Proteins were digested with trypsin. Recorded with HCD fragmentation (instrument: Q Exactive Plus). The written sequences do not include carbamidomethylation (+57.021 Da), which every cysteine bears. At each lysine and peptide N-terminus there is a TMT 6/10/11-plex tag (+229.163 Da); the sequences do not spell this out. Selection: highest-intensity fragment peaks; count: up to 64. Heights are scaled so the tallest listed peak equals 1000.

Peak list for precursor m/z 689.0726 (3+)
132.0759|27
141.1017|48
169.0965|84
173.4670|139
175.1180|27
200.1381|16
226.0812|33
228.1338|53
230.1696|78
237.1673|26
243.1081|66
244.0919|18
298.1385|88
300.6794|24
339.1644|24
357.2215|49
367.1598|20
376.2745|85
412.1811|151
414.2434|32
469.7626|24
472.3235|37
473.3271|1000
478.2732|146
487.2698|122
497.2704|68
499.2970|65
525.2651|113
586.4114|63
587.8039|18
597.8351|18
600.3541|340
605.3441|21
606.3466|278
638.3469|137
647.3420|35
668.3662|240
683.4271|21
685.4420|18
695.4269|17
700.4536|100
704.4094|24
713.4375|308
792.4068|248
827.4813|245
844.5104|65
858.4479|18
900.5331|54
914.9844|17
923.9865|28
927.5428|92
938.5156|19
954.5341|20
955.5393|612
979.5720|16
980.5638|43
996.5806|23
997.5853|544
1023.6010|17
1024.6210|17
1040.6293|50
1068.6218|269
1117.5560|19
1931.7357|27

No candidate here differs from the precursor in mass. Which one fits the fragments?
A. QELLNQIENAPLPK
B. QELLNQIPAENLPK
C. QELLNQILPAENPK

QELLNQIPAENLPK, choice B. b and y ion matches: 12 for A, 14 for B and 11 for C.

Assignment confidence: 0.99
Annotated peaks: 376.2745 -> y1, 473.3271 -> y2, 237.1673 -> y2++, 586.4114 -> y3, 700.4536 -> y4, 900.5331 -> y6, 997.5853 -> y7, 499.2970 -> y7++, 487.2698 -> b2, 600.3541 -> b3, 713.4375 -> b4, 827.4813 -> b5, 955.5393 -> b6, 1068.6218 -> b7, 683.4271 -> y4-NH3, 979.5720 -> y7-H2O, 980.5638 -> y7-NH3, 695.4269 -> b4-H2O, 938.5156 -> b6-NH3, 685.4420 -> a4, 927.5428 -> a6, 1040.6293 -> a7, 141.1017 -> internal PA-CO, 169.0965 -> internal PA, 200.1381 -> internal LN-CO, 226.0812 -> internal EN-H2O, 228.1338 -> internal LN, 243.1081 -> internal NQ, 244.0919 -> internal EN, 298.1385 -> internal PAE, 412.1811 -> internal PAEN, 525.2651 -> internal PAENL, 230.1696 -> cleaved tag